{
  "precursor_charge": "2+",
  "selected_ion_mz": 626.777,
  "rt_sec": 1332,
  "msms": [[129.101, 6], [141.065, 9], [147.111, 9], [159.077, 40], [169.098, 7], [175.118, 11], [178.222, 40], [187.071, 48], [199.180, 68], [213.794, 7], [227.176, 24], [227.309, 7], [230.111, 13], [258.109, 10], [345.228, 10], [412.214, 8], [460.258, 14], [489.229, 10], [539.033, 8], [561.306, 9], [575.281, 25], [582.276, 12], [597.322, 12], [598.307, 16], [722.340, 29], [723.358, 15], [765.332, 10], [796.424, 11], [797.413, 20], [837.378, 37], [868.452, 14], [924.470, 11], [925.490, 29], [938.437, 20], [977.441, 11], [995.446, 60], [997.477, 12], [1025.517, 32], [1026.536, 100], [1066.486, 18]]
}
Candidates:
- DAAGTDFDDVAR (prob. 99%)
Chemical formula: C51H77N15O22
Monoisotopic mass: 1251.5368 Da
Share of listed intensity explained: 42%
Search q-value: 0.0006
Precursor neutral mass: 1251.539 Da
Specificity: one end was not made by the enzyme
Order not shown by the fragments: D1-A2, V10-A11
Fragment assignments:
175.12,y1
345.23,y3
460.26,y4
575.28,y5
722.34,y6
837.38,y7
938.44,y8
995.45,y9
1066.49,y10
187.07,b2
258.11,b3
977.44,y9-H2O
489.23,y9-H2O(2+)
159.08,a2
230.11,a3

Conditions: The sample derives from Pyropia haitanensis. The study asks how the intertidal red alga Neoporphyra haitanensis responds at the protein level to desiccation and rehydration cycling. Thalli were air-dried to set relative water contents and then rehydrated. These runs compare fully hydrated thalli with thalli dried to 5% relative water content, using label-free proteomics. The sample: material: thalli; treatment: hydrated (control). The enzyme used for digestion was trypsin. Instrument: Orbitrap Fusion Lumos (fragmentation by HCD).